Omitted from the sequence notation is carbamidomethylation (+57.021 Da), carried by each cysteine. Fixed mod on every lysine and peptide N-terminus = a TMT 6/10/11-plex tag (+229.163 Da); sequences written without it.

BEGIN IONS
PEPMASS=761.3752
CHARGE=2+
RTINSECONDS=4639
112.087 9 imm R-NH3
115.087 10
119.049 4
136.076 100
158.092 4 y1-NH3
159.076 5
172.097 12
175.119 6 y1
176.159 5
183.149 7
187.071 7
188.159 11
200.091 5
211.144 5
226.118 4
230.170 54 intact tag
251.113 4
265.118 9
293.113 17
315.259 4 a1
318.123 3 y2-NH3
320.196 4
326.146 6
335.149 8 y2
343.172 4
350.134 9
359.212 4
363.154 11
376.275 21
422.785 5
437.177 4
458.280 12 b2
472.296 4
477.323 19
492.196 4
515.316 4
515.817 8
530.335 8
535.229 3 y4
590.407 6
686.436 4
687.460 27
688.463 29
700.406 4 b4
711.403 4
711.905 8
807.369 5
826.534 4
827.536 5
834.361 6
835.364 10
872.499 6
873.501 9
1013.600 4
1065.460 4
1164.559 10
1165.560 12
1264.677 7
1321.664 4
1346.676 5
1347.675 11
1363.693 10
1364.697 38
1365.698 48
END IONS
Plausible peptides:
#1 LDIEASEAECR (90%)
Modifications: only the fixed ones
Chemical formula: C59[13C]4H105N16[15N]O24S
Error: +1.0 ppm
Intensity explained: 15%
Bonds covered: 5 of 10
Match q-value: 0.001
Protein match: Microtubule-actin cross-linking factor 1, isoforms 1/2/3/4/5 (MACF1, Q9UPN3)
Residues: 5179-5189
Taxon: Homo sapiens
Measured neutral mass: 1520.736 Da

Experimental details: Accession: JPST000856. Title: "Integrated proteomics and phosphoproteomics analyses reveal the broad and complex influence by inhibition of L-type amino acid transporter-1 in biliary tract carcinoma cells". Organism: Homo sapiens. Proteolysis: trypsin. MS used: Q Exactive.